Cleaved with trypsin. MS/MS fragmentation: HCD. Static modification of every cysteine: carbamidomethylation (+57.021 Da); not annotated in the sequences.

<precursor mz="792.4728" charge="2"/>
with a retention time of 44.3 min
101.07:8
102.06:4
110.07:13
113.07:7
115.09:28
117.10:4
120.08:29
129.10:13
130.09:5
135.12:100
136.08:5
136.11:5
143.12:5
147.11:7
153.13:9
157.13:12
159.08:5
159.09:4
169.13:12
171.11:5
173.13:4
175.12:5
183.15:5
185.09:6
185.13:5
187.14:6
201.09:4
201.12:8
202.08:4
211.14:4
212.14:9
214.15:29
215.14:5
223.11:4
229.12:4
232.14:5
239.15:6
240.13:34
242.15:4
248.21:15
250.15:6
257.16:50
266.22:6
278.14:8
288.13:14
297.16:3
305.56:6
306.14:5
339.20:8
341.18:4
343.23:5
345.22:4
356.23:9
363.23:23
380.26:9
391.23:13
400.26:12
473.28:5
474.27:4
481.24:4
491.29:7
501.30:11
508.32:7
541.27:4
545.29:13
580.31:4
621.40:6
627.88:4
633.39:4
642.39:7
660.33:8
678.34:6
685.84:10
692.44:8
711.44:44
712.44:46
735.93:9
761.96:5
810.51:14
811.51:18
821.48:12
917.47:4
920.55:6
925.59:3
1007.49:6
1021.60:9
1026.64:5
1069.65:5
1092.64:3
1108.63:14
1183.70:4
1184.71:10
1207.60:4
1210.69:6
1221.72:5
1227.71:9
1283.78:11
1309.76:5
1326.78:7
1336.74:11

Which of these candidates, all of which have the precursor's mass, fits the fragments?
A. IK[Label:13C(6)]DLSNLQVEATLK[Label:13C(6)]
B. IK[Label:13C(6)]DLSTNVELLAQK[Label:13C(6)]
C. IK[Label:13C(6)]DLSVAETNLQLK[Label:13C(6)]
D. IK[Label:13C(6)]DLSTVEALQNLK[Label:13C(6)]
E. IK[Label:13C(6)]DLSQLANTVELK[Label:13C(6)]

Answer: D
Matched b and y ions per candidate: 9 for A, 9 for B, 10 for C, 15 for D and 9 for E.

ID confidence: 0.99
Fragment matches:
101.07,imm Q
102.06,imm E
135.12,y1-H2O+
136.11,y1-NH3+
153.13,y1+
248.21,b2+
266.22,y2+
345.22,b3-H2O+
363.23,b3+
380.26,y3+
473.28,b9-H2O++
491.29,y4-NH3+
508.32,y4+
621.40,y5+
692.44,y6+
735.93,y13++
821.48,y7+
920.55,y8+
1021.60,y9+
1108.63,y10+
1221.72,y11+
1336.74,y12+